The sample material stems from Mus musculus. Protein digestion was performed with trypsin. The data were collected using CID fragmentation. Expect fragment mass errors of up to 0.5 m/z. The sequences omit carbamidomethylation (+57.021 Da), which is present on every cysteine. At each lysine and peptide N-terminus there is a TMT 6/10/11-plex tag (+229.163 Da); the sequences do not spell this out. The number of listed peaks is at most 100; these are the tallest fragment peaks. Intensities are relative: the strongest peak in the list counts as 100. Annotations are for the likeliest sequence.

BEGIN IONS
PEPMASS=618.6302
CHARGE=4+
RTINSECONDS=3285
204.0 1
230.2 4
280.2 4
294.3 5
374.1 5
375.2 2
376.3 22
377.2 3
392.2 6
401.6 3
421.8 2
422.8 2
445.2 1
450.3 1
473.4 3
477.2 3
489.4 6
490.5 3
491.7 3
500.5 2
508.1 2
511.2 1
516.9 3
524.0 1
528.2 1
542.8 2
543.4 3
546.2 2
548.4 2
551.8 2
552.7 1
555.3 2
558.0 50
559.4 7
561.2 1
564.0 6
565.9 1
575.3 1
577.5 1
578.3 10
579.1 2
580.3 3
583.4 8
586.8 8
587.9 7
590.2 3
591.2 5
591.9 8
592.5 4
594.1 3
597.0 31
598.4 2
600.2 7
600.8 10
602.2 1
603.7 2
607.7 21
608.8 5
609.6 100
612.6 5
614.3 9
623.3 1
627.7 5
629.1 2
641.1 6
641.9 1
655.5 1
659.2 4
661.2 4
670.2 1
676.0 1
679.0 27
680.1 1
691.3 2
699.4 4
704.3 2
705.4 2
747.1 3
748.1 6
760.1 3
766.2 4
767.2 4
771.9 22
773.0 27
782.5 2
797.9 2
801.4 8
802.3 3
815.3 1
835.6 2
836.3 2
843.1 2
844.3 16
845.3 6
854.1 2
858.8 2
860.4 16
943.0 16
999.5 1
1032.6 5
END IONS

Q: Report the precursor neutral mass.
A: Using (m/z − 1.00728) × 4, the mass is 2470.492 Da.

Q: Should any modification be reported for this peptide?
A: None.

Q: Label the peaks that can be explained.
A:
y(1)+	376.3
y(5)+	801.4
y(8)++	679.0
y(13)+++	597.0
y(14)++	943.0
a(1)+	559.4
b(10)+++ or b(7)++	558.0
p-H2O++++	614.3
y(1)+ isotope	377.2
y(5)+ isotope	802.3

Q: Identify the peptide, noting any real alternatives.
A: KPASGTDKPTPLTNK
How sure: firm

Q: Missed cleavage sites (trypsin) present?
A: There are none.